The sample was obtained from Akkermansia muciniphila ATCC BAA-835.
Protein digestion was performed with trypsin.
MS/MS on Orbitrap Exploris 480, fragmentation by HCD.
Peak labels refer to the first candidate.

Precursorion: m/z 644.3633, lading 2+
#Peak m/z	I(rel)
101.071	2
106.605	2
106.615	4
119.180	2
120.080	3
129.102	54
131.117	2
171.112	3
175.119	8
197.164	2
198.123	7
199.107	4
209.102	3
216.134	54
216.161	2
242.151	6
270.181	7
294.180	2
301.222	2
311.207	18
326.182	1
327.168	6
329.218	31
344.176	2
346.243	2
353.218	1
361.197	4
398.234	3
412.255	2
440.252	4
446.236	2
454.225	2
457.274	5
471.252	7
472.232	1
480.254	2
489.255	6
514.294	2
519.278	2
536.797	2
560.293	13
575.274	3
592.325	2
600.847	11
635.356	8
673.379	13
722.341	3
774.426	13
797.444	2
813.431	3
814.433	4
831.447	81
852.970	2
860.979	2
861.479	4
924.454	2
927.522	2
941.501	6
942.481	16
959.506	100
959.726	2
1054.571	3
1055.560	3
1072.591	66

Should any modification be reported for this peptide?
No modification to report.

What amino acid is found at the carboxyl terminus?
R (arginine).

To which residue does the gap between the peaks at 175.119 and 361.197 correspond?
The spacing comes out at 186.078. That corresponds to tryptophan (W), residue mass 186.079.

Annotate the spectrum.
175.12 (y1+ +R); 361.20 (y2+ +W); 489.26 (y3+ +Q); 560.29 (y4+ +A); 673.38 (y5+ +L); 774.43 (y6+ +T); 831.45 (y7+ +G); 959.51 (y8+ +Q); 480.25 (y8++); 1072.59 (y9+ +I); 536.80 (y9++); 600.85 (y10++ +K); 216.13 (b2+ +SK); 329.22 (b3+ +I); 457.27 (b4+ +Q); 514.29 (b5+ +G); 927.52 (b9+); 344.18 (y2-NH3+); 472.23 (y3-NH3+); 813.43 (y7-H2O+); 941.50 (y8-H2O+); 942.48 (y8-NH3+); 471.25 (y8-H2O++); 1054.57 (y9-H2O+); 1055.56 (y9-NH3+); 198.12 (b2-H2O+); 199.11 (b2-NH3+); 311.21 (b3-H2O+); 440.25 (b4-NH3+); 301.22 (a3+); 635.36 (parent-H2O++); 242.15 (internal-IQ); 101.07 (immonium Q)

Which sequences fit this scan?
1. SKIQGTLAQWR, almost certain, 99%

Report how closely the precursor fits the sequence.
The m/z calculates to 644.3620, so the error is +2.0 ppm.

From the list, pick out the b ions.
b2, b3, b4, b5 and b9.

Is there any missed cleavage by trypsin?
The peptide has 1, after K2.

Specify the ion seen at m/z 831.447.
Peak at m/z 831.447, assigned y7+: the last 7 residues (GTLAQWR), charge 1+.